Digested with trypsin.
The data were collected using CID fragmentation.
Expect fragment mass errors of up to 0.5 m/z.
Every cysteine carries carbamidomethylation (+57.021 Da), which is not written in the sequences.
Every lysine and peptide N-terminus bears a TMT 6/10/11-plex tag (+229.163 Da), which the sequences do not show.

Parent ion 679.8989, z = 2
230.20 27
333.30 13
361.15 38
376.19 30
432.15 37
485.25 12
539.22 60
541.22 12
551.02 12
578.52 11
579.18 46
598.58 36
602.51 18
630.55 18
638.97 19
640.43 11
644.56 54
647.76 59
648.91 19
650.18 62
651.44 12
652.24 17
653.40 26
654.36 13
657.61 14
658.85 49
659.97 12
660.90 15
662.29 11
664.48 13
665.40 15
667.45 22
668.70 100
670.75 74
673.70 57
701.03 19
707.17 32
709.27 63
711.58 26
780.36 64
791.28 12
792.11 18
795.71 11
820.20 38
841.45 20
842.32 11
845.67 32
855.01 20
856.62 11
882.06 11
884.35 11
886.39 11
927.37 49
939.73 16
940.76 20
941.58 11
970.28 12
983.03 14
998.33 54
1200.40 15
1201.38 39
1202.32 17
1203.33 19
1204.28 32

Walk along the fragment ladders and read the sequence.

Converting the precursor at m/z 679.8989 (2+) to neutral mass gives 1357.783 Da.

y ions read from the C-terminal end; the starting point is water plus a proton (19.018):
y1 376.19: +357.17 = K(+229.16)
y2 539.22: +163.03 = Y
y3 652.24: +113.02 = L/I
y4 709.27: +57.03 = G
y5 780.36: +71.09 = A
y6 927.37: +147.01 = F
y7 998.33: +70.96 = A
Subtract the last y ion from the whole peptide (MH+): 360.46 = M with the terminal +229.16

Here is the b series, read from the N-terminus and starting from a proton (1.007):
b1 361.15: +360.14 = M with the terminal +229.16
b2 432.15: +71.00 = A
b3 579.18: +147.03 = F
b4 650.18: +71.00 = A
b5 707.17: +56.99 = G
b6 820.20: +113.03 = L/I
From the last b ion up to MH+ less water: 520.58 = possibly K(+229.16) + Y (order not shown)

The peptide MAFAGIYK is the match, with a theoretical mass of 1357.783 Da. The ladders do not distinguish L from I.

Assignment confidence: almost certain, 99%
Matched peaks: 376.19 y1, 539.22 y2, 652.24 y3, 709.27 y4, 780.36 y5, 927.37 y6, 998.33 y7, 361.15 b1, 432.15 b2, 579.18 b3, 650.18 b4, 707.17 b5, 820.20 b6, 670.75 parent-H2O++